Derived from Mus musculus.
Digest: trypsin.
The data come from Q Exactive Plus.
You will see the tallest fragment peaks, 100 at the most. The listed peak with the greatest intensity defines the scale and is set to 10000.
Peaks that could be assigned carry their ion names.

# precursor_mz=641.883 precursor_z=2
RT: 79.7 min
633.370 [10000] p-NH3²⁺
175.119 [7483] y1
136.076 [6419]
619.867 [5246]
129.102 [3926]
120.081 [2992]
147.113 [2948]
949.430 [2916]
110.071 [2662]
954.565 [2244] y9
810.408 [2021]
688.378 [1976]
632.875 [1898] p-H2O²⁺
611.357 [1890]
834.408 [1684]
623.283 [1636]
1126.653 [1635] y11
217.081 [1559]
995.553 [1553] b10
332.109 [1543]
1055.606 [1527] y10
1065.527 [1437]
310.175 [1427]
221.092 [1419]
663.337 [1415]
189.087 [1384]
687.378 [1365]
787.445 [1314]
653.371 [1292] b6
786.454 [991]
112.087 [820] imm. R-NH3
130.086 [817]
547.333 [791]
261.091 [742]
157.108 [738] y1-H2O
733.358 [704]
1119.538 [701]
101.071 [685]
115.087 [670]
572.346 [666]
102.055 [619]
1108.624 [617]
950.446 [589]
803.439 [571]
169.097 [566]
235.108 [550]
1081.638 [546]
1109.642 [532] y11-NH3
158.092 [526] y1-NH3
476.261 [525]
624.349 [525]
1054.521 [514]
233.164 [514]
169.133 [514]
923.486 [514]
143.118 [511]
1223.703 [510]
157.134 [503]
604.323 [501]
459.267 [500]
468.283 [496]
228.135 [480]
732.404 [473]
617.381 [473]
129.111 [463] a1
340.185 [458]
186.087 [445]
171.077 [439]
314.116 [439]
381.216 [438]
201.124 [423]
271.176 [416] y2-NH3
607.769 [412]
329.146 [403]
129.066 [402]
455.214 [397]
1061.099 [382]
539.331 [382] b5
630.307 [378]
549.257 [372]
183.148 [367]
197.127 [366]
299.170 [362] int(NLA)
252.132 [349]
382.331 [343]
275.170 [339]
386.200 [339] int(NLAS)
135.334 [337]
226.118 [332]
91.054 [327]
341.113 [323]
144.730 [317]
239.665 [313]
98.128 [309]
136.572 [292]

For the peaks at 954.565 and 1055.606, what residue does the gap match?
The gap amounts to 101.041; the matching residue is threonine (T) at residue mass 101.048.

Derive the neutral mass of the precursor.
Mass (neutral) 1281.751 Da, computed as (m/z − 1.00728) × 2.

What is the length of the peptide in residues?
Peptide length = 12 residues.

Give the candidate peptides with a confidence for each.
RATPINLASAIR (high)
Looks chimeric with: SEDYVDIVQGR (2+), giving b2 217.081, b3 332.109, y4 459.267, y5 572.346, y6 687.378